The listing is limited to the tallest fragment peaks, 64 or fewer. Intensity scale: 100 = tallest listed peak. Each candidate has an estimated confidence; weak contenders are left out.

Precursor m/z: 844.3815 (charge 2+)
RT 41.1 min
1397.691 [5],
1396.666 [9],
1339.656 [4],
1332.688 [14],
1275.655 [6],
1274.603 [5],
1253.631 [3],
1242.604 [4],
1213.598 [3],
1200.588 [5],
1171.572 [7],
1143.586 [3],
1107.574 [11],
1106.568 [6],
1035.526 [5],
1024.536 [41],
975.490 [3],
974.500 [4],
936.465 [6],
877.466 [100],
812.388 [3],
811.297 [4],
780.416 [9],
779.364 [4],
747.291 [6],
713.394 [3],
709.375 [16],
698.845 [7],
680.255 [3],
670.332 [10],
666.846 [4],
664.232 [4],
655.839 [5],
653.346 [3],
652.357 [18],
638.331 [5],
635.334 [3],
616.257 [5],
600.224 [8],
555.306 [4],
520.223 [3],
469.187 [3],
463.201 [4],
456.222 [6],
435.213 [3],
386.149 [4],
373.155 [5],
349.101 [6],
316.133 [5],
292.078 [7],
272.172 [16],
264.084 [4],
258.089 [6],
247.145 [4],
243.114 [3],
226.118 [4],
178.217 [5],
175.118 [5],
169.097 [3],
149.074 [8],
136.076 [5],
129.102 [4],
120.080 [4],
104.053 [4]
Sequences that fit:
- MC(cam)GPAM(ox)FPAGPPWPR 0.99
Molecular formula: C76H110N20O18S3
Share of listed intensity explained: 76%
Cleavages seen: 12 of 14
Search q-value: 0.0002
Neutral mass: 1686.748 Da
Order taken from the database: M1-C2, P12-W13
What each peak is:
mz,ion
175.118,y1
272.172,y2
555.306,y4
652.357,y5
709.375,y6
780.416,y7
877.466,y8
1024.536,y9
1171.572,y10
1242.604,y11
1339.656,y12
670.332,y12++
1396.666,y13
698.845,y13++
292.078,b2
349.101,b3
664.232,b6
811.297,b7
635.334,y5-NH3
1107.574,y10-CH4SO
1275.655,y12-CH4SO
638.331,y12-CH4SO++
1332.688,y13-CH4SO
666.846,y13-CH4SO++
600.224,b6-CH4SO
747.291,b7-CH4SO
264.084,a2
812.388,p-CH4SO++
169.097,int. PA
226.118,int. GPA
316.133,int. PAM(ox)
373.155,int. GPAM(ox)
386.149,int. C(cam)GPA
463.201,int. PAM(ox)F
104.053,immonium M
120.080,immonium F
1397.691,y13 13C
Further peaks fit a co-eluting peptide: SALYFAVSNSDLSSVK/2 at m/z 844.43, with y9 936.465, y10 1035.526, y11 1106.568, y12 1253.631

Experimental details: Conditions of this sample: run type: standard; material: synthetic tryptic peptide pool. Instrument: Orbitrap Fusion ETD (fragmentation by HCD). The sample consists of synthetic peptides.